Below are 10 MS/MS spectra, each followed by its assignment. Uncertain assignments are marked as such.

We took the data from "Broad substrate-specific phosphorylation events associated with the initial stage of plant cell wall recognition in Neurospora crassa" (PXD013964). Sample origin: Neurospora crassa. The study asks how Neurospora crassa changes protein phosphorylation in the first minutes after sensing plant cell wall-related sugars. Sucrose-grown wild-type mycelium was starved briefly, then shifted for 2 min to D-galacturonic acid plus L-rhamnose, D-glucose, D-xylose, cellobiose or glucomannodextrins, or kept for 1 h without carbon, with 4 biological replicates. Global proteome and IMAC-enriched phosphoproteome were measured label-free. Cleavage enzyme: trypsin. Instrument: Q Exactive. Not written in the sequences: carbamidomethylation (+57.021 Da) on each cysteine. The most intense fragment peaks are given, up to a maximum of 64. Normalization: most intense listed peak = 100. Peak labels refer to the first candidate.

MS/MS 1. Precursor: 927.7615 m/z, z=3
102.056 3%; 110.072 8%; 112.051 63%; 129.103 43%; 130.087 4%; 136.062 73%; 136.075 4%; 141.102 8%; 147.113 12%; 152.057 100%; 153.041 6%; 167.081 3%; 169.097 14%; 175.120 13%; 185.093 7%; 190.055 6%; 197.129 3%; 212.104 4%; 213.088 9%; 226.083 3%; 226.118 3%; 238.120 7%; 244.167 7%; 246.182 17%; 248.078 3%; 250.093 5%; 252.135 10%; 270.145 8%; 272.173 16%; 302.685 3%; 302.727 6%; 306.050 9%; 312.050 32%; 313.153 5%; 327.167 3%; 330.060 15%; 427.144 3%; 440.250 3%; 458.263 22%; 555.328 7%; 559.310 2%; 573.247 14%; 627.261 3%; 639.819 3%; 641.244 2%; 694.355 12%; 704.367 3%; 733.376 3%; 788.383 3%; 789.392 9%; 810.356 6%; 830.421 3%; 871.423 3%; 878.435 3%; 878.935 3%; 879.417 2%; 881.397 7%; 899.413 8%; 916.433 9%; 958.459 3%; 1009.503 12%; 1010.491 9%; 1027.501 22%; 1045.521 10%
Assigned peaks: [(147.113, "y_1"), (246.182, "y_2"), (458.263, "y_4"), (559.310, "y_5"), (733.376, "y_7"), (1045.521, "y_10"), (573.247, "b_4"), (899.413, "b_8"), (1027.501, "b_9"), (129.103, "y_1-H2O"), (130.087, "y_1-NH3"), (440.250, "y_4-H2O"), (810.356, "b_7-H2O"), (881.397, "b_8-H2O"), (639.819, "b_12-H2O 2+"), (252.135, "PAT-H2O internal"), (270.145, "PAT internal"), (313.153, "PSQ internal"), (327.167, "PASA internal"), (102.056, "imm(E)")]
Peptide call: (ac)-MENRPASAKPATTAST(ph)PSQSSTPDVK
Confidence: 0.40
Other contenders: (ac)-MENRPASAKPAT(ph)TASTPSQSSTPDVK (confidence 0.20); (ac)-MENRPASAKPATTAS(ph)TPSQSSTPDVK (confidence 0.20)
Localization is not certain.

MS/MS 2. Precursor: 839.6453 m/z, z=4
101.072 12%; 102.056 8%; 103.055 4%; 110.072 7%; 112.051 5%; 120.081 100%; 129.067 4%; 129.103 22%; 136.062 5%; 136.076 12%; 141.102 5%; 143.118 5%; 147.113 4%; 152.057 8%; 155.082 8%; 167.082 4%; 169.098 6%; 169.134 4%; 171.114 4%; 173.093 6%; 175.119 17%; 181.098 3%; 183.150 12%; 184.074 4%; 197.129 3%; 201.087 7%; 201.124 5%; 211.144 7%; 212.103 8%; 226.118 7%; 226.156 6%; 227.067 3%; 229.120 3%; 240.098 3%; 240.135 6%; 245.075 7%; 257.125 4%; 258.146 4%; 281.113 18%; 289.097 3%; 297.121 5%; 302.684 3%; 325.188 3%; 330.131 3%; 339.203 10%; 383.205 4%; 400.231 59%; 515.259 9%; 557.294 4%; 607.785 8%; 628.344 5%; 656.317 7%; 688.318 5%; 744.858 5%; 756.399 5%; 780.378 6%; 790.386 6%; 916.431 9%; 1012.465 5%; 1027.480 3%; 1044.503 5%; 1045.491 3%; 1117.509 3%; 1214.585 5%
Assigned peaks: [(175.119, "y_1"), (400.231, "y_3"), (515.259, "y_4"), (628.344, "y_5"), (756.399, "y_6"), (916.431, "y_7"), (1214.585, "y_10"), (155.082, "b_2"), (325.188, "b_4"), (1012.465, "b_10"), (383.205, "y_3-NH3"), (226.156, "a_3"), (129.067, "AG internal"), (141.102, "AP-CO internal"), (143.118, "VA-CO internal"), (169.098, "AP internal"), (169.134, "PV-CO internal"), (171.114, "VA internal"), (183.150, "PI-CO internal"), (197.129, "PV internal"), (201.124, "LD-CO internal"), (211.144, "PI internal"), (212.103, "PN internal"), (226.118, "PQ internal"), (229.120, "LD internal"), (257.125, "QQ internal"), (289.097, "QC internal"), (339.203, "PIQ internal"), (101.072, "imm(Q)"), (110.072, "imm(H)"), (120.081, "imm(F)")]
Peptide call: GPVAGHMSQFTS(ph)PNLAPIQQGLQCQLDPQR
Confidence: 0.75
Other contenders: GPVAGHMSQFT(ph)SPNLAPIQQGLQCQLDPQR (confidence 0.10)
Localization is not certain.

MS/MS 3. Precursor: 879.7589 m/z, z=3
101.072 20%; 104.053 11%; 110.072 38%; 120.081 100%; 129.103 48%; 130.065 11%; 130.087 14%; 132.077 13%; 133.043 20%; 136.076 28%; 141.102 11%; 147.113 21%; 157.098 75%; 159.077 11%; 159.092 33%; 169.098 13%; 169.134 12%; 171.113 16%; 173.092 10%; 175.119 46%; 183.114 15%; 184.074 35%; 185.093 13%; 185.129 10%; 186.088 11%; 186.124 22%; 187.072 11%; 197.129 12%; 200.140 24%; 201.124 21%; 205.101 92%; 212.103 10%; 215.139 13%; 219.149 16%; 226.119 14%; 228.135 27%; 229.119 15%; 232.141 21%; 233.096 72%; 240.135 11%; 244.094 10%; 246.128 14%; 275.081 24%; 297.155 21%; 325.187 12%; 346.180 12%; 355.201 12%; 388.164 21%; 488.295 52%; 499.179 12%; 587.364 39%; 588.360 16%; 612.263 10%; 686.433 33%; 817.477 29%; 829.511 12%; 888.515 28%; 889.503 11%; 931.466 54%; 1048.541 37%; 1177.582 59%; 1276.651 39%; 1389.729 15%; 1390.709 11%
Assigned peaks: [(175.119, "y_1"), (488.295, "y_4"), (587.364, "y_5"), (686.433, "y_6"), (817.477, "y_7"), (888.515, "y_8"), (1048.541, "y_9"), (1177.582, "y_10"), (1276.651, "y_11"), (1389.729, "y_12"), (233.096, "b_2"), (346.180, "b_3"), (205.101, "a_2"), (388.164, "LNC internal"), (101.072, "imm(Q)"), (104.053, "imm(M)"), (133.043, "imm(C(cam))")]
Peptide call: TMLNCIDNSGAALVECAMVVGQKR
Confidence: 0.99
Calculated mass: 2636.2543 Da
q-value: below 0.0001

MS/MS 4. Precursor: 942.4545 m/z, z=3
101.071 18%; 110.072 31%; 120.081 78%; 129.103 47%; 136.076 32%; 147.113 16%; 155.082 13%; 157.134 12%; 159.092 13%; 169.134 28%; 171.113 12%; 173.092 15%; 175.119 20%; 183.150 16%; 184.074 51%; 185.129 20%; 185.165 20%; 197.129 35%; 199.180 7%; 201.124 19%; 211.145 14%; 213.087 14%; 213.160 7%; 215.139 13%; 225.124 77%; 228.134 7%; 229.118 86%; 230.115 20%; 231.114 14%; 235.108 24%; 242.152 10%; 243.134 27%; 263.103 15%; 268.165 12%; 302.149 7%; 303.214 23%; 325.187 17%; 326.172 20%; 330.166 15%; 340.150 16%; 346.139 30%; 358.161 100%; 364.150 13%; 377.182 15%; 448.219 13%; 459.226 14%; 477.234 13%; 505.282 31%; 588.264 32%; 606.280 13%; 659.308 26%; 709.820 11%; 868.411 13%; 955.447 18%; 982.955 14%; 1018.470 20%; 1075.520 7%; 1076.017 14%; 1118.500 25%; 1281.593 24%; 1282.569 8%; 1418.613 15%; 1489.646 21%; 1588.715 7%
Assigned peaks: [(147.113, "y_1"), (303.214, "y_2"), (505.282, "y_4"), (868.411, "y_7"), (955.447, "y_8"), (1118.500, "y_9"), (1281.593, "y_10"), (1418.613, "y_11"), (709.820, "y_11 2+"), (1489.646, "y_12"), (1588.715, "y_13"), (982.955, "y_16 2+"), (1018.470, "y_17 2+"), (243.134, "b_2"), (358.161, "b_3"), (606.280, "b_5"), (129.103, "y_1-H2O"), (225.124, "b_2-H2O"), (340.150, "b_3-H2O"), (588.264, "b_5-H2O"), (659.308, "b_6-H2O"), (215.139, "a_2"), (330.166, "a_3"), (155.082, "TA-H2O internal"), (157.134, "AI-CO internal"), (171.113, "VA internal"), (173.092, "TA internal"), (185.129, "AI internal"), (201.124, "LD-CO internal"), (229.118, "LD internal"), (230.115, "TQ internal"), (235.108, "DF-CO internal"), (263.103, "DF internal"), (346.139, "DFT-H2O internal"), (364.150, "DFT internal"), (377.182, "TQF internal"), (448.219, "ATQF internal"), (477.234, "LDFT internal"), (101.071, "imm(Q)"), (110.072, "imm(H)"), (120.081, "imm(F)"), (136.076, "imm(Y)")]
Peptide call: (ac)-SLDFTAIATQFVAHYYSTFDSDRK
Confidence: 0.99
Calculated mass: 2824.3344 Da
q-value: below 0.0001

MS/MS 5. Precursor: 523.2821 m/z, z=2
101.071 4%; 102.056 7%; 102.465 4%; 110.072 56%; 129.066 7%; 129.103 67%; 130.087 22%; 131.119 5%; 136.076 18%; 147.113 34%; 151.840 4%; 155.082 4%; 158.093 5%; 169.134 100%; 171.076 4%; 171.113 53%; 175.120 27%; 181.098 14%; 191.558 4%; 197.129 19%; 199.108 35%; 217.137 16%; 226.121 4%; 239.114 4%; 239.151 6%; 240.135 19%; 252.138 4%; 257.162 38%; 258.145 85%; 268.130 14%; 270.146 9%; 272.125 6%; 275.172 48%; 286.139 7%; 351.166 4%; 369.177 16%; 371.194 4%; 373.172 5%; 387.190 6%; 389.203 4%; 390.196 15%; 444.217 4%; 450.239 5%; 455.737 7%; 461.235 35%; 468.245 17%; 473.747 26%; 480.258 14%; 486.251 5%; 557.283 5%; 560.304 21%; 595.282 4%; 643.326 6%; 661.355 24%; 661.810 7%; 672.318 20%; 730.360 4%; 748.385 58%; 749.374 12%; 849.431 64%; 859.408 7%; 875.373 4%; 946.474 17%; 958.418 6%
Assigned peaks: [(147.113, "y_1"), (275.172, "y_2"), (390.196, "y_3"), (461.235, "y_4"), (560.304, "y_5"), (661.355, "y_6"), (748.385, "y_7"), (849.431, "y_8"), (946.474, "y_9"), (473.747, "y_9 2+"), (197.129, "b_2"), (486.251, "b_5"), (129.103, "y_1-H2O"), (130.087, "y_1-NH3"), (257.162, "y_2-H2O"), (258.145, "y_2-NH3"), (373.172, "y_3-NH3"), (468.245, "b_5-H2O"), (169.134, "a_2"), (171.113, "VA internal"), (181.098, "PT-H2O internal"), (199.108, "PT internal"), (268.130, "PTS-H2O internal"), (286.139, "PTS internal"), (387.190, "PTST internal"), (389.203, "TSTV internal"), (101.071, "imm(Q)")]
Peptide call: VPTSTVADQK
Confidence: 0.99
Calculated mass: 1044.5451 Da
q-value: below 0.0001

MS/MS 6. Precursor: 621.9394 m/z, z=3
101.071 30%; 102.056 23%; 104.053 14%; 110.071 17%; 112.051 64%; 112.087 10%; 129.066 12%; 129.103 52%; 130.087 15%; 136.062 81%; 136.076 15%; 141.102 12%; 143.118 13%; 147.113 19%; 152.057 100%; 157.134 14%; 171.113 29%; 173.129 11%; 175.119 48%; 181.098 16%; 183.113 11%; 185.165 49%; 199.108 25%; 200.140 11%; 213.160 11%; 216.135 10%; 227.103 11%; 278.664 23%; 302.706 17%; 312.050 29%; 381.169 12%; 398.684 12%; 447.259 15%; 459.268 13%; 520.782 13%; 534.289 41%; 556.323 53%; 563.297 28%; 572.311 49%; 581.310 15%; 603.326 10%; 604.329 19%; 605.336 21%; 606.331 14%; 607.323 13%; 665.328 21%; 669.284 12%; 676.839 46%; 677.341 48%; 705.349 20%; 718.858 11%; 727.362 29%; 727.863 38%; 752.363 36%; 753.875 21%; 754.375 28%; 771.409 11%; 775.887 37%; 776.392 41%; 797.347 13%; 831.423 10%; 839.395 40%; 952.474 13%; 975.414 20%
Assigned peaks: [(147.113, "y_1"), (447.259, "y_5"), (534.289, "y_6"), (665.328, "y_7"), (752.363, "y_8"), (839.395, "y_9"), (952.474, "y_10"), (129.103, "y_1-H2O"), (130.087, "y_1-NH3"), (101.071, "a_1"), (102.056, "imm(E)"), (104.053, "imm(M)")]
Peptide call: QGSKS(ph)SEQLSSMSGGSVK
Confidence: 0.35
Other contenders: QGS(ph)KSSEQLSSMSGGSVK (confidence 0.25); QGSKSS(ph)EQLSSMSGGSVK (confidence 0.25)
Localization is not certain.

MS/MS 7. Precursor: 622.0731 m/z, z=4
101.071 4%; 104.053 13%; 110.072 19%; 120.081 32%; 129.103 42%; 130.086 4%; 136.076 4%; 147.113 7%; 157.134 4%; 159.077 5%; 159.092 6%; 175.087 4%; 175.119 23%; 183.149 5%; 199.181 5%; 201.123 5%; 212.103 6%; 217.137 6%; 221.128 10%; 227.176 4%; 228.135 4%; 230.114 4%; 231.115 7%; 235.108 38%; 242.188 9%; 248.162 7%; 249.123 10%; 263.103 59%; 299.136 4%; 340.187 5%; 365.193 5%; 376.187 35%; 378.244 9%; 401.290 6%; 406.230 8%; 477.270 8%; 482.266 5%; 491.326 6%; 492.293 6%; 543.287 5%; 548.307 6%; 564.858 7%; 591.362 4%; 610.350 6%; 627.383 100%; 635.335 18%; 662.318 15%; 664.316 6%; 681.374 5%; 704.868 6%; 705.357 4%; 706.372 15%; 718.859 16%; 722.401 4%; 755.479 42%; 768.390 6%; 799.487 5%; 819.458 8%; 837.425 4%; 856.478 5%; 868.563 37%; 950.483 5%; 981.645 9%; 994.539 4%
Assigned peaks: [(147.113, "y_1"), (248.162, "y_2"), (406.230, "y_4"), (477.270, "y_5"), (548.307, "y_6"), (635.335, "y_7"), (706.372, "y_8"), (819.458, "y_9"), (950.483, "y_10"), (610.350, "y_13 2+"), (228.135, "b_2"), (365.193, "b_3"), (662.318, "b_12 2+"), (718.859, "b_13 2+"), (768.390, "b_14 2+"), (129.103, "y_1-H2O"), (130.086, "y_1-NH3"), (212.103, "ASA-H2O internal"), (230.114, "ASA internal"), (101.071, "imm(Q)"), (104.053, "imm(M)"), (110.072, "imm(H)"), (159.092, "imm(W)")]
Peptide call: VQHKPTWGTCAGLVMLASAASATK
Confidence: 0.99
Calculated mass: 2484.2617 Da
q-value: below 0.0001

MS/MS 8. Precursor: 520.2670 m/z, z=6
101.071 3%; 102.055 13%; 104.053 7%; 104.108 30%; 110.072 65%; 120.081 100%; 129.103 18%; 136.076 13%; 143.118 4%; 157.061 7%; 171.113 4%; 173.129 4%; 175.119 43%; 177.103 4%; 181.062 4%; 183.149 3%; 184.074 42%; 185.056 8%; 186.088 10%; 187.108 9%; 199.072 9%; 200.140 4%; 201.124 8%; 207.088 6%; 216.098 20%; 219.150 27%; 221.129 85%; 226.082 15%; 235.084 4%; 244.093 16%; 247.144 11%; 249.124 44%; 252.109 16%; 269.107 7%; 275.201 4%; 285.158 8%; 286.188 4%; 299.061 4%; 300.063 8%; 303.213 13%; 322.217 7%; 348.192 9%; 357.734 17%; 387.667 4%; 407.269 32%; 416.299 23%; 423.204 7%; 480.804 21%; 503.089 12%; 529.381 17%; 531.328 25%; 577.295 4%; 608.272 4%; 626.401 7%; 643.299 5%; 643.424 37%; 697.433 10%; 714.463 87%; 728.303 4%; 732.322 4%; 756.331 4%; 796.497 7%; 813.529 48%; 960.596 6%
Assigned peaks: [(175.119, "y_1"), (303.213, "y_2"), (416.299, "y_3"), (529.381, "y_4"), (643.424, "y_5"), (322.217, "y_5 2+"), (714.463, "y_6"), (357.734, "y_6 2+"), (813.529, "y_7"), (407.269, "y_7 2+"), (960.596, "y_8"), (480.804, "y_8 2+"), (531.328, "y_9 2+"), (244.093, "b_2"), (608.272, "b_5"), (286.188, "y_2-NH3"), (200.140, "y_3-NH3 2+"), (626.401, "y_5-NH3"), (697.433, "y_6-NH3"), (796.497, "y_7-NH3"), (226.082, "b_2-H2O"), (732.322, "b_12-NH3 2+"), (216.098, "a_2"), (143.118, "VA-CO internal"), (171.113, "VA internal"), (173.129, "VT-CO internal"), (186.088, "AN internal"), (201.124, "VT internal"), (219.150, "FV-CO internal"), (221.129, "TF-CO internal"), (247.144, "FV internal"), (249.124, "TF internal"), (252.109, "NH internal"), (269.107, "MH internal"), (285.158, "VAN internal"), (348.192, "VTF internal"), (102.055, "imm(E)"), (104.053, "imm(M)"), (110.072, "imm(H)"), (120.081, "imm(F)")]
Peptide call: NELNHFDVDMHKFDDVVTFVANIIKR
Confidence: 0.90
Calculated mass: 3115.5549 Da
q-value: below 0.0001

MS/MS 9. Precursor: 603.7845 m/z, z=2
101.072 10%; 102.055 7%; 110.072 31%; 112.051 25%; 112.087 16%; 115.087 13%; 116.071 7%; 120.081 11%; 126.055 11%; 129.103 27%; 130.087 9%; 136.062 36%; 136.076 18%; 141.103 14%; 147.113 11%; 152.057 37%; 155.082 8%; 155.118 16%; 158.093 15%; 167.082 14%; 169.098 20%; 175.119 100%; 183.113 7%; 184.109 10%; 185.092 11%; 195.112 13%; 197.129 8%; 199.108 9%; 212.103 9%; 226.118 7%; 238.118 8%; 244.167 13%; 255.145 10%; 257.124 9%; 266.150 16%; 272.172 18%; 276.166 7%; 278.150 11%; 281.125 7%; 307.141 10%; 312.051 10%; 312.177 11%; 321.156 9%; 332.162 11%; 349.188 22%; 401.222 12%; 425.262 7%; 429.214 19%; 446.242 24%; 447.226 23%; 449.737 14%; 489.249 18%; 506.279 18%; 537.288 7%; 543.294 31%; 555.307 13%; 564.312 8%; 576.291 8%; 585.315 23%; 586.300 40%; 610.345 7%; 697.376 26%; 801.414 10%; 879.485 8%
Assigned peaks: [(175.119, "y_1"), (312.177, "y_2"), (425.262, "y_3"), (610.345, "y_5"), (697.376, "y_6"), (349.188, "y_6 2+"), (158.093, "y_1-NH3"), (879.485, "y_8-H3PO4"), (212.103, "b_2-H2O"), (101.072, "a_1"), (110.072, "imm(H)"), (112.087, "imm(R-NH3)")]
Peptide call: QTS(ph)ISNAIHR
Confidence: 0.55
Other contenders: QT(ph)SISNAIHR (confidence 0.40)
Localization is not certain.

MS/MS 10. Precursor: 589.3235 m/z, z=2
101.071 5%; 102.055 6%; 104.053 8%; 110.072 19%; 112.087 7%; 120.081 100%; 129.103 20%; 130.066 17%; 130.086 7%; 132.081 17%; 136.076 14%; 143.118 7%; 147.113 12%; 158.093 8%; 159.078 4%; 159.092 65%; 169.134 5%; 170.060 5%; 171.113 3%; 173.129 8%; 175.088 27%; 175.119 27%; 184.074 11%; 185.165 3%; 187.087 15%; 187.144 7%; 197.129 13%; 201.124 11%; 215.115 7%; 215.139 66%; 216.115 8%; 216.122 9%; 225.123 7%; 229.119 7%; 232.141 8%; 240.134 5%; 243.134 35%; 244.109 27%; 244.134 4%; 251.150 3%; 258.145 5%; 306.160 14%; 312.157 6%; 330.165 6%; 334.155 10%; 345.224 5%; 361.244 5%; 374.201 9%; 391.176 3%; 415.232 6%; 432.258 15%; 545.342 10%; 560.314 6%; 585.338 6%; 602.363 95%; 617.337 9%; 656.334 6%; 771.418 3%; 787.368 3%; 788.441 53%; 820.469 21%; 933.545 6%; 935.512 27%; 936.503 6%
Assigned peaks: [(175.119, "y_1"), (232.141, "y_2"), (345.224, "y_3"), (432.258, "y_4"), (545.342, "y_5"), (602.363, "y_6"), (788.441, "y_7"), (935.512, "y_8"), (243.134, "b_2"), (158.093, "y_1-NH3"), (215.115, "y_2-NH3"), (415.232, "y_4-NH3"), (585.338, "y_6-NH3"), (771.418, "y_7-NH3"), (225.123, "b_2-H2O"), (102.055, "a_1"), (215.139, "a_2"), (143.118, "GL-CO internal"), (171.113, "GL internal"), (173.129, "LS-CO internal"), (201.124, "LS internal"), (216.115, "WG-CO internal"), (240.134, "GLS-H2O internal"), (244.109, "WG internal"), (258.145, "GLS internal"), (306.160, "FW-CO internal"), (334.155, "FW internal"), (391.176, "FWG internal"), (112.087, "imm(R-NH3)"), (120.081, "imm(F)"), (159.092, "imm(W)")]
Peptide call: ELFWGLSLGR
Confidence: 0.99
Calculated mass: 1176.6291 Da
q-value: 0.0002